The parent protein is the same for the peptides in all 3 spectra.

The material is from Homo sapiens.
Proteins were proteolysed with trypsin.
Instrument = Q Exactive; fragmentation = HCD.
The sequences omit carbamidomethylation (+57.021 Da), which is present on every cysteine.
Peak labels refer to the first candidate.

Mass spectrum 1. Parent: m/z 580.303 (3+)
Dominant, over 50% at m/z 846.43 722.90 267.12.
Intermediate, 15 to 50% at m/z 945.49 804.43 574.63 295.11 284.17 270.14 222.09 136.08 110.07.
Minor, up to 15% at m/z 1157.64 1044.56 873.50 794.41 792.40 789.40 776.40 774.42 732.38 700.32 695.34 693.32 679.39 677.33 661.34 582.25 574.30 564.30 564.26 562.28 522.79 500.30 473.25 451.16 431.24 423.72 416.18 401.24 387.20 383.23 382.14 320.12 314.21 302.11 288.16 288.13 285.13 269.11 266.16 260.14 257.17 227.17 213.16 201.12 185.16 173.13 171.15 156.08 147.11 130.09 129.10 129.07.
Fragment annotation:
  147.11 y1 +K
  284.17 y2 +H
  431.24 y3 +F
  562.28 y4 +M
  732.38 y6 +GL
  789.40 y7 +G
  846.43 y8 +G
  423.72 y8++
  945.49 y9 +V
  473.25 y9++
  1044.56 y10 +V
  522.79 y10++
  1157.64 y11 +L
  679.39 y13++ +SI
  722.90 y14++ +S
  804.43 y15++ +Y
  295.11 b2 +MY
  382.14 b3 +S
  695.34 b6 +SIL
  794.41 b7 +V
  129.10 y1-H2O
  130.09 y1-NH3
  266.16 y2-H2O
  677.33 b6-H2O
  776.40 b7-H2O
  267.12 a2
  574.30 precursor-H2O+++
  574.63 precursor-NH3+++
  173.13 internal-SI-CO
  185.16 internal-LV-CO
  201.12 internal-SI
  213.16 internal-LV
  227.17 internal-IL
  270.14 internal-SSI-H2O
  288.16 internal-SSI
  314.21 internal-SIL
  401.24 internal-SSIL
  110.07 immonium H
  136.08 immonium Y
Interpretation: MYSSILVVGGGLMFHK
Confidence: very high, 99%

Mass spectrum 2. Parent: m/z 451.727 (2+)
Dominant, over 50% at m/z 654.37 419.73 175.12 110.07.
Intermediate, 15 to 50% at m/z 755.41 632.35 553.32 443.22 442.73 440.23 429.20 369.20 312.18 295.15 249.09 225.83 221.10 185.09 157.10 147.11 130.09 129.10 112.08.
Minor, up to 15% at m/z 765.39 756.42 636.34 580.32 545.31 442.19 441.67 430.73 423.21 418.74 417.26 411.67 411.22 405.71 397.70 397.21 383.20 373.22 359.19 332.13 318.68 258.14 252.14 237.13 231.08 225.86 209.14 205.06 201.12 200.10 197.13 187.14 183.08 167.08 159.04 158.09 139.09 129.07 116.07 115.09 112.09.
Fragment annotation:
  175.12 y1 +R
  312.18 y2 +H
  440.23 y3 +Q
  553.32 y4 +L
  654.37 y5 +T
  755.41 y6 +T
  249.09 b2 +M[+15.9949]T
  158.09 y1-NH3
  295.15 y2-NH3
  423.21 y3-NH3
  318.68 y5-H2O++
  369.20 y6-H2O++
  185.09 b2-CH4SO
  231.08 b2-H2O
  332.13 b3-H2O
  221.10 a2
  419.73 precursor-CH4SO++
  110.07 immonium H
  112.09 immonium R-NH3
Interpretation: M[+15.9949]TTLQHR
Confidence: very high, 99%

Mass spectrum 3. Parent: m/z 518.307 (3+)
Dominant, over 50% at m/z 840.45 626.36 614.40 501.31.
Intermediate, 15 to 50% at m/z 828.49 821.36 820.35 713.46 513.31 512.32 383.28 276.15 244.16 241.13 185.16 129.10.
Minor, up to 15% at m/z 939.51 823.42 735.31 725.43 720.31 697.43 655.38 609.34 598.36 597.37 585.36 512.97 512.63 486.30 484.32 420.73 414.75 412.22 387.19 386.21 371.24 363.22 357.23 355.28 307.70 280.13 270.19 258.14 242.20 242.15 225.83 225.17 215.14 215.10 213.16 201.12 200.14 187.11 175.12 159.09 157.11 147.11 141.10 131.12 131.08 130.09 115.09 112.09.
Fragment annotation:
  147.11 y1 +K
  244.16 y2 +P
  501.31 y4 +TR
  614.40 y5 +I
  307.70 y5++
  713.46 y6 +V
  357.23 y6++
  828.49 y7 +D
  414.75 y7++
  270.19 b2 +RI
  383.28 b3 +I
  512.32 b4 +E
  626.36 b5 +N
  725.43 b6 +V
  363.22 b6++
  840.45 b7 +D
  420.73 b7++
  939.51 b8 +V
  655.38 b11++ +ITR
  129.10 y1-H2O
  130.09 y1-NH3
  597.37 y5-NH3
  609.34 b5-NH3
  823.42 b7-NH3
  412.22 b7-NH3++
  242.20 a2
  355.28 a3
  484.32 a4
  598.36 a5
  697.43 a6
  512.63 precursor-NH3+++
  185.16 internal-VI-CO
  187.11 internal-VD-CO
  213.16 internal-VI
  215.10 internal-VD
  215.14 internal-IT
  371.24 internal-ITR
  112.09 immonium R-NH3
  512.97 precursor-NH3+++ 13C
Interpretation: RIIENVDVITRPK
Confidence: very high, 99%

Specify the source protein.
Actin-related protein 8 (ACTR8, Q9H981).

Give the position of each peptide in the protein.
MTTLQHR (405-411), MYSSILVVGGGLMFHK (531-546), RIIENVDVITRPK (565-577).

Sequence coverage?
36 of 624 residues (6%).